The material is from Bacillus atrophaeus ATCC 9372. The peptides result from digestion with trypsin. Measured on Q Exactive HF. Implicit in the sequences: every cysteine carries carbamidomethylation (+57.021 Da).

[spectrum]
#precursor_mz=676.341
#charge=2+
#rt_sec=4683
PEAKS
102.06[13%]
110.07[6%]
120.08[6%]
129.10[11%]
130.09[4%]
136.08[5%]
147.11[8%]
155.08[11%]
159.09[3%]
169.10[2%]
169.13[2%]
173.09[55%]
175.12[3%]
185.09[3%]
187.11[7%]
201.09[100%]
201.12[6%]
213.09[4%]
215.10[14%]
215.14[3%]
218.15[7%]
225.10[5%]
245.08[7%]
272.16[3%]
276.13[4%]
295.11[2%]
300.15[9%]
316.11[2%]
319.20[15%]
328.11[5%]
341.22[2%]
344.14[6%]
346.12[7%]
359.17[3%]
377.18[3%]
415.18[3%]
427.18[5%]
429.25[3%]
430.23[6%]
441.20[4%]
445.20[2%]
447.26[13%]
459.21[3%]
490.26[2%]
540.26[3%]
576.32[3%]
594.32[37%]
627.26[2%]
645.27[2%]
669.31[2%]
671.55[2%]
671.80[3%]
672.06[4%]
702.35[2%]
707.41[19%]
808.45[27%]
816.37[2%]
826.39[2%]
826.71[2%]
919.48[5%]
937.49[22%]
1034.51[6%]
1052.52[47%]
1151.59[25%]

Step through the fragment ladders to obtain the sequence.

Neutral precursor mass: 1350.667 Da, from m/z 676.341 at charge 2+.

With water plus a proton (19.018) as the starting point, the y ladder from the C-terminus reads:
y1 147.11: +128.09 = K
y2 218.15: +71.04 = A
y3 319.20: +101.05 = T
y4 447.26: +128.06 = Q
y5 594.32: +147.06 = F
y6 707.41: +113.09 = L/I
y7 808.45: +101.04 = T
y8 937.49: +129.04 = E
y9 1052.52: +115.03 = D
y10 1151.59: +99.07 = V
Last y ion to whole peptide (MH+): 200.08 = a gap (could be A + E, in either order)

b ions, from the N-terminus, starting at a proton (1.007):
b2 201.09: +200.08 = a gap (could be A + E, in either order)
b3 300.15: +99.06 = V
b4 415.18: +115.03 = D
b6 645.27: +230.09 = a gap (could be E + T, or M + V, in either order)

Together the steps give [200.08 Da]VDETLFQTAK, with each open stretch written as its mass. L stands for leucine or isoleucine, which have the same mass.

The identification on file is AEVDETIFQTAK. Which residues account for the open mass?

- AE: calculated 200.080, observed 200.08
Its calculated mass is 1350.667 Da, and the precursor gives 1350.667.

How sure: 99%
Fragment matches: 102.06: imm. E | 120.08: imm. F | 129.10: y_1-H2O+ | 130.09: y_1-NH3+ | 147.11: y_1+ | 173.09: a_2+ | 187.11: internal-VD-CO | 201.09: b_2+ | 201.12: y_2-NH3+ | 215.10: internal-VD | 215.14: internal-TI | 218.15: y_2+ | 245.08: internal-DE | 272.16: a_3+ | 276.13: internal-FQ | 300.15: b_3+ | 319.20: y_3+ | 328.11: internal-DET-H2O | 344.14: internal-EVD | 346.12: internal-DET | 359.17: internal-FQT-H2O | 377.18: internal-FQT | 415.18: b_4+ | 429.25: y_4-H2O+ | 430.23: y_4-NH3+ | 447.26: y_4+ | 459.21: internal-DETI | 490.26: internal-TIFQ | 576.32: y_5-H2O+ | 594.32: y_5+ | 627.26: b_6-H2O+ | 645.27: b_6+ | 707.41: y_6+ | 808.45: y_7+ | 919.48: y_8-H2O+ | 937.49: y_8+ | 1034.51: y_9-H2O+ | 1052.52: y_9+ | 1151.59: y_10+